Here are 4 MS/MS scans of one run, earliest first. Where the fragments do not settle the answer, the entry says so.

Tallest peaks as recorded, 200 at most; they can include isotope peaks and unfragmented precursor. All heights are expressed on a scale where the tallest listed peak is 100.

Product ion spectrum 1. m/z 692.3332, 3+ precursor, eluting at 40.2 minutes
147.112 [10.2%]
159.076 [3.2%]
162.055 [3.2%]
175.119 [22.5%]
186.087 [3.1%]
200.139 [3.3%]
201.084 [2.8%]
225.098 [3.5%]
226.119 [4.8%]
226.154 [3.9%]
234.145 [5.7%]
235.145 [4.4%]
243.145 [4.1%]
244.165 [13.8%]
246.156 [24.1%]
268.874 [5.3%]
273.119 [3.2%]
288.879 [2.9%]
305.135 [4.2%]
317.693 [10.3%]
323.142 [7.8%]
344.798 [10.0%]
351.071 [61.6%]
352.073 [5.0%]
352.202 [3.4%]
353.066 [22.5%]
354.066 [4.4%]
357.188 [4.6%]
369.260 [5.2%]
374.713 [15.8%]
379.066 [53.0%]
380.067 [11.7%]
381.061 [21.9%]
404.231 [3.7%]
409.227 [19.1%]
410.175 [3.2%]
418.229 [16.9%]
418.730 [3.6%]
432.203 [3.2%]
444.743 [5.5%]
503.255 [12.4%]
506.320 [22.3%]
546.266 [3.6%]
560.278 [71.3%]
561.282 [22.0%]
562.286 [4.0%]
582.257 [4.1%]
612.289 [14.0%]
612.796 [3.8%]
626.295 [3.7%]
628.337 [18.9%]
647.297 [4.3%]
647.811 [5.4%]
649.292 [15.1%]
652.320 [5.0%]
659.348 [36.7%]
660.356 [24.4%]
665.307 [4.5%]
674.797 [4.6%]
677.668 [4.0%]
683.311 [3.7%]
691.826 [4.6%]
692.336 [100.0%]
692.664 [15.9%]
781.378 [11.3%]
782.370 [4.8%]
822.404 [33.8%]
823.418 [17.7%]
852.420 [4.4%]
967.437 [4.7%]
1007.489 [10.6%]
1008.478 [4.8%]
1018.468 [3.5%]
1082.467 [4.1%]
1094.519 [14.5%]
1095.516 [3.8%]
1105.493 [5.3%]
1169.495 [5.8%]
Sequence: RLVHQNSASDDAEASM[+15.9949]ISK
Certainty: 99%
Other possibilities: none
Ions assigned: y1 (147.112), y2 (234.145), internal NSA (273.119), b5^2+ (317.693), b3 (369.260), b6^2+ (374.713), b7-18^2+ (409.227), b7^2+ (418.229), b7^2+ M+1 (418.730), b8-18^2+ (444.743), b4 (506.320), b10-17^2+ (546.266), b11^2+ (612.289), b11^2+ M+1 (612.796), b12^2+ (647.811), prec^3+ (692.336), prec^3+ M+1 (692.664), y7 (781.378), b15-18^2+ (782.370), y8 (852.420), y9 (967.437), y10-64 (1018.468), y10 (1082.467), y11-64 (1105.493), y11 (1169.495)

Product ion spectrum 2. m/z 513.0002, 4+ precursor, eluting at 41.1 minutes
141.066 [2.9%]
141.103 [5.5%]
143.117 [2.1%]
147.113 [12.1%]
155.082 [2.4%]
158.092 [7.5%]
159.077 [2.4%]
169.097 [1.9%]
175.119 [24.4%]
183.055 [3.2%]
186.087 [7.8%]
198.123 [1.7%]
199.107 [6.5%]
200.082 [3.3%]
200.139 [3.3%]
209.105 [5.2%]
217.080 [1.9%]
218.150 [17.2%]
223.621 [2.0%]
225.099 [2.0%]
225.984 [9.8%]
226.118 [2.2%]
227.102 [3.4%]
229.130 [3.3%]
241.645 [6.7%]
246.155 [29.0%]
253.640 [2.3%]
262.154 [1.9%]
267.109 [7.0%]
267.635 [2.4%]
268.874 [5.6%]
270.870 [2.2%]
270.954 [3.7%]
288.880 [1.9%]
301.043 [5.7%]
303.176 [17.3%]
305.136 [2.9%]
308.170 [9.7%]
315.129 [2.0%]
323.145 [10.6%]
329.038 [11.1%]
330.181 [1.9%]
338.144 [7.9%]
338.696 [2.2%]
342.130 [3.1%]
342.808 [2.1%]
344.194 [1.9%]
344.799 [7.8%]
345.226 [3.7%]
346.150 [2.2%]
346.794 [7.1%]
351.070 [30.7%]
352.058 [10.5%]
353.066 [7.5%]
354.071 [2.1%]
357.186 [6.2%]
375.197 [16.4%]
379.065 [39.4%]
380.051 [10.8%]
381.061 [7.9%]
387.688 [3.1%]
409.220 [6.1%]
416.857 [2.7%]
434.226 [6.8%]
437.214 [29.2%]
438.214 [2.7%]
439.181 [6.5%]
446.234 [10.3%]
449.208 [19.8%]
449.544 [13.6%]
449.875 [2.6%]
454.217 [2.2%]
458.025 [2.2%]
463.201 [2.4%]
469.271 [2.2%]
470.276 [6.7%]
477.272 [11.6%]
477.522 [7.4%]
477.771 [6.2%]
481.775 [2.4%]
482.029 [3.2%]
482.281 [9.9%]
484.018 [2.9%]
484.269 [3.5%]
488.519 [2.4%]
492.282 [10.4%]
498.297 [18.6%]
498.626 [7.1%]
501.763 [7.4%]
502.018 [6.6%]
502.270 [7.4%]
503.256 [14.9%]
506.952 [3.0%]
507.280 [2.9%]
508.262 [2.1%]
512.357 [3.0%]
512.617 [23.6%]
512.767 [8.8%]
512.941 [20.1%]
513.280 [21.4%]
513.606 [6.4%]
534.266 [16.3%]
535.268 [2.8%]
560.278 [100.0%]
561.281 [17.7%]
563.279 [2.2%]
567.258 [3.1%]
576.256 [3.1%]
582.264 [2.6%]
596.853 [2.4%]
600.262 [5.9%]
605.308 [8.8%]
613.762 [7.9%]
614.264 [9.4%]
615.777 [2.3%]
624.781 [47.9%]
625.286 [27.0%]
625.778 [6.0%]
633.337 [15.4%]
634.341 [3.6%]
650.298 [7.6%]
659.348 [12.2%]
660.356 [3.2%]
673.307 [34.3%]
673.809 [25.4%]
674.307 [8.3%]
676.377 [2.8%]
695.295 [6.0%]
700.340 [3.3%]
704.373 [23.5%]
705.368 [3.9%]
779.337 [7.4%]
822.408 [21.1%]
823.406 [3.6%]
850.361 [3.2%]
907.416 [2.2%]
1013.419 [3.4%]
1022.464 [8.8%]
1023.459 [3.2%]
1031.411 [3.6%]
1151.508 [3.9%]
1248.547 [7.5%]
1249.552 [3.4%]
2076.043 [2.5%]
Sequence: VAHEPVAPPEDKESESEAK
Certainty: 99%
Other possibilities: none
Ions assigned: a2 (143.117), y1 (147.113), y2-18 (200.139), y4-17^2+ (209.105), y2 (218.150), b5^2+ (267.635), b3 (308.170), internal AHE (338.144), internal PED (342.130), a4 (409.220), y11^3+ (416.857), y4 (434.226), b4 (437.214), b4 M+1 (438.214), internal PPED (439.181), y12^3+ (449.208), y12^3+ M+1 (449.544), y12^3+ M+2 (449.875), y8^2+ (454.217), b5 (534.266), b5 M+1 (535.268), y10-18^2+ (567.258), y10^2+ (576.256), y11-18^2+ (615.777), y11^2+ (624.781), y11^2+ M+1 (625.286), b6 (633.337), b6 M+1 (634.341), y6 (650.298), y12^2+ (673.307), y12^2+ M+1 (673.809), y12^2+ M+2 (674.307), a7 (676.377), b13^2+ (700.340), b7 (704.373), y7 (779.337), b17-18^2+ (907.416), y9 (1022.464), y9 M+1 (1023.459), y10 (1151.508), y11 (1248.547), y11 M+1 (1249.552)

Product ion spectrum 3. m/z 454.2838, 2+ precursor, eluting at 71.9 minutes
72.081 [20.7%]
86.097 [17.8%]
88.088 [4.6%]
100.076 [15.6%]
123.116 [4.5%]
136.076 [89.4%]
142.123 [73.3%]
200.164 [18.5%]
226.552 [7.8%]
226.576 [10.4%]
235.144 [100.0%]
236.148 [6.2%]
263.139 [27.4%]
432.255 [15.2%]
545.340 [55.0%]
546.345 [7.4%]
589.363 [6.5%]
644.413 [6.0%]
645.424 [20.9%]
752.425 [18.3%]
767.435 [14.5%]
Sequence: VYLKEKK
Certainty: 60%
Other possibilities: none
Ions assigned: Imm-V (72.081), Imm-L/I (86.097), Imm-Y (136.076), a2 (235.144), a2 M+1 (236.148), b2 (263.139), y5 (645.424)

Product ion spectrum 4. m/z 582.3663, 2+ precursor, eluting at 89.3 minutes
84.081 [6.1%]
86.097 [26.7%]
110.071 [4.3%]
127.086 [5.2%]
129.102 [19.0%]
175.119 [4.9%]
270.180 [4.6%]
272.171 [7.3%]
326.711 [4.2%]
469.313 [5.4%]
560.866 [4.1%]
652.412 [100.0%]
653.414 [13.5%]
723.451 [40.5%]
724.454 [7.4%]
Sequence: LELRVLAPPR
Certainty: 90%
Other possibilities: none
Ions assigned: Imm-L/I (86.097), y1 (175.119), y2 (272.171), y6^2+ (326.711), y6 (652.412), y6 M+1 (653.414)

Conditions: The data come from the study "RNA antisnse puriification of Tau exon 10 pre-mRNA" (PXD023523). organism=Homo sapiens. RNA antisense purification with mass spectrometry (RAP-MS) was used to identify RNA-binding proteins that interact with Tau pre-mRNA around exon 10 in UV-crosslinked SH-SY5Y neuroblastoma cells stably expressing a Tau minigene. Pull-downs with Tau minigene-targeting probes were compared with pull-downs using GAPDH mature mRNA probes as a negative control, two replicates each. Experimental condition: strain: SH-SY5Y; material: cells; genotype: stably expressing Tau minigene; treatment: Tau minigene pre-mRNA probe pull-down; extract: RNA antisense purification after UV crosslinking. Protein digestion was performed with trypsin. Fragmentation by HCD; spectra measured on Q Exactive HF.